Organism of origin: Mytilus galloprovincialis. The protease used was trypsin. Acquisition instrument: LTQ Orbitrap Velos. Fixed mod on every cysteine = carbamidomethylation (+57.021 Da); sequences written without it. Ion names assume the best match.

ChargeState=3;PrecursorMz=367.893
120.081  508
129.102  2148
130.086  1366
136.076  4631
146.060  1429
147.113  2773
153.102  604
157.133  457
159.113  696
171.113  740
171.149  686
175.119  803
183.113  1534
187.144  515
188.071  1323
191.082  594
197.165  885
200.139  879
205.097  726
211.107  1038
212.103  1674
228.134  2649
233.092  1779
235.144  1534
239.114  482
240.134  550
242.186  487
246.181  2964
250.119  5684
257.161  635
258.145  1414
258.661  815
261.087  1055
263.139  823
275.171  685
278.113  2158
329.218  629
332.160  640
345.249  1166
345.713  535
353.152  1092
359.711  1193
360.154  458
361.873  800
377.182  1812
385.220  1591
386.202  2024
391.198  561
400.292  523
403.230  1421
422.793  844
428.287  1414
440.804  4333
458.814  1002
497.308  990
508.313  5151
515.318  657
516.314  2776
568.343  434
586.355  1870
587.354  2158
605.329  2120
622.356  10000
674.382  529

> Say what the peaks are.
{"y1 +K": 147.113, "y2 +Q": 275.171, "y3 +Q": 403.230, "y4 +L": 516.314, "y4²⁺": 258.661, "y5 +A": 587.354, "y6 +S": 674.382, "b2 +KI": 242.186, "b3 +S": 329.218, "b4 +V": 428.287, "b5 +S": 515.318, "b6 +A": 586.355, "y1-H2O": 129.102, "y1-NH3": 130.086, "y2-H2O": 257.161, "y2-NH3": 258.145, "y3-H2O": 385.220, "y3-NH3": 386.202, "b5-H2O": 497.308, "b6-H2O": 568.343, "a4": 400.292}

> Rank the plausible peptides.
KISVSALQQK - 99%

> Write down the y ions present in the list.
y1, y2, y3, y4, y5 and y6.

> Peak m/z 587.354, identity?
It is y5 at m/z 587.354: the last 5 residues (ALQQK), charge 1+.

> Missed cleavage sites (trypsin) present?
Total missed: 1 (after K1).